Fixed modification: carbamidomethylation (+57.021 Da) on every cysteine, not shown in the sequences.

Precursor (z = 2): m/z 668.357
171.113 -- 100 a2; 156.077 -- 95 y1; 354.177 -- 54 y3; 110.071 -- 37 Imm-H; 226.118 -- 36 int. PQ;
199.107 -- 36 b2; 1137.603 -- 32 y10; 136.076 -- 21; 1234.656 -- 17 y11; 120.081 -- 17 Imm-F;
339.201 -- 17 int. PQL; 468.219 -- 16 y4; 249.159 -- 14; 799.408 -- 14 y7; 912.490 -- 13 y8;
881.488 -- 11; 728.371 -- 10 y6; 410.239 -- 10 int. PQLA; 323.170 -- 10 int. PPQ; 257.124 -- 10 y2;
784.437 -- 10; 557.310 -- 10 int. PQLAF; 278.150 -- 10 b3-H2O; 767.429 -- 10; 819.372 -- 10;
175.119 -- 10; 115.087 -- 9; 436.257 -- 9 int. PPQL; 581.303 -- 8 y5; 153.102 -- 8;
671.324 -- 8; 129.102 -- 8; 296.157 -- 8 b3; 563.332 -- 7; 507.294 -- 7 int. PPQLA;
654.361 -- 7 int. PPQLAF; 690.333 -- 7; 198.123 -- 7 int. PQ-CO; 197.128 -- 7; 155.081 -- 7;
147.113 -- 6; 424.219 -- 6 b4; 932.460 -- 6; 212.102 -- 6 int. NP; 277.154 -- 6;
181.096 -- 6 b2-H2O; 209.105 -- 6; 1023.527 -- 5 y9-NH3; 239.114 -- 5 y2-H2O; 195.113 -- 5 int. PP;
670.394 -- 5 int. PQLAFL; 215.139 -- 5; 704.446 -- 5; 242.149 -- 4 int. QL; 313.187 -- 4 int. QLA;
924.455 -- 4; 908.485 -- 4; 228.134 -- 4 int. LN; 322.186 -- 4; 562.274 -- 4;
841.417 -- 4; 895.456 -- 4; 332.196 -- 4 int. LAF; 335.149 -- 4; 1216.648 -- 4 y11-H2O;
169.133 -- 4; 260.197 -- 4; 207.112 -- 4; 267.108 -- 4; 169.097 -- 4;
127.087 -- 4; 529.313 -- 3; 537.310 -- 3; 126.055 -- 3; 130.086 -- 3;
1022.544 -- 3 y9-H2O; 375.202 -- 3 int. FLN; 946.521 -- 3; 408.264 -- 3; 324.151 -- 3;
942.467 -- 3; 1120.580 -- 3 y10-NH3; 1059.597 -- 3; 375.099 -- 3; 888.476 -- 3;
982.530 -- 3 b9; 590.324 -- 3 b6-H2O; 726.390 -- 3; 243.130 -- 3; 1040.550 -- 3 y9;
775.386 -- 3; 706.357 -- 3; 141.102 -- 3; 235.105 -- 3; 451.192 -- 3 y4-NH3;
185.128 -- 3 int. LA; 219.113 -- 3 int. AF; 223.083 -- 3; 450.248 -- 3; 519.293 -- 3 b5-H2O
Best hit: TPPQLAFLNPTH (confident)
Modifications: none
Monoisotopic mass: 1334.6983 Da
Bonds covered: 11 of 11
Precursor neutral mass: 1334.699 Da
Cleavage: one end was not made by the enzyme
Residues whose order the peaks leave open: none

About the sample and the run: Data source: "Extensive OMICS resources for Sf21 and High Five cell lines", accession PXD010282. Species listed for the study: Spodoptera frugiperda and Trichoplusia ni. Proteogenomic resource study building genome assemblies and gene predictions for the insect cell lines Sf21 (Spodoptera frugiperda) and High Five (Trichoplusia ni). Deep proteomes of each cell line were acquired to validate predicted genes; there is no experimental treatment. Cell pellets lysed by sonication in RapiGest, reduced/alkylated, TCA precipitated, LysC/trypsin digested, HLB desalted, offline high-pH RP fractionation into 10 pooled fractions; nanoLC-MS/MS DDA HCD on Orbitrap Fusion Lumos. The sample: strain: Sf21; material: cells; extract: tryptic peptides, high pH reversed-phase prefractionated; method: MaxQuant Andromeda peak list, HCD FTMS. Protease for the digest: trypsin. Note that fragments of known charge are reported as if singly charged.